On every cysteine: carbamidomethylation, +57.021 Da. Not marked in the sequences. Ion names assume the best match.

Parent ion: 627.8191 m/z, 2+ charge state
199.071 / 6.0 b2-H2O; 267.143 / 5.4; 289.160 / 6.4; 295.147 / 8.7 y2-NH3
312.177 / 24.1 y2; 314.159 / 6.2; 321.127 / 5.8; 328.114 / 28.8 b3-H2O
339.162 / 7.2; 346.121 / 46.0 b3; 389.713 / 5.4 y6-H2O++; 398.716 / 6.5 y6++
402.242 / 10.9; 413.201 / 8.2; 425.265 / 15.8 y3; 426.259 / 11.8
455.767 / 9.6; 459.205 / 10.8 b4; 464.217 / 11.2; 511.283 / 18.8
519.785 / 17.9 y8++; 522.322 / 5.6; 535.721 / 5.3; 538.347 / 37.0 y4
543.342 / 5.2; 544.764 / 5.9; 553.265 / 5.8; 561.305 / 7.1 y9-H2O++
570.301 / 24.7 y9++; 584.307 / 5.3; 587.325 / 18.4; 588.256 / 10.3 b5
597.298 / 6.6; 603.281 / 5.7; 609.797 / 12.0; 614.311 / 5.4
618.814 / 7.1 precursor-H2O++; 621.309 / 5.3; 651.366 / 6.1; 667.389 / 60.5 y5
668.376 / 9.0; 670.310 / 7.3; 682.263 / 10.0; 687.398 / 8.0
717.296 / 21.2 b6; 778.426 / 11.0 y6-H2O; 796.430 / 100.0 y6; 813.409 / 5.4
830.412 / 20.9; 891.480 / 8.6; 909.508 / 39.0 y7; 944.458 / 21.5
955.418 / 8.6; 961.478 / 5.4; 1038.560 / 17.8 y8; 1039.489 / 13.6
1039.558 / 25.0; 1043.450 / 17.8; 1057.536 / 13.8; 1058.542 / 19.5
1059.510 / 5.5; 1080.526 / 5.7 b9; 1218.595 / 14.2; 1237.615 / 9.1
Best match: DTEIEEILHR (confident)
Molecular formula: C53H87N15O20; Calculated monoisotopic mass: 1253.6252 Da; Share of listed intensity explained: 55%; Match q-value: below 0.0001; Measured neutral mass: 1253.624 Da; Stretches of unproven order: none

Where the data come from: The sample under study is from Caulobacter vibrioides NA1000. The sample: strain: NA1000; material: whole cells. Digested with trypsin. Instrument | timsTOF Pro.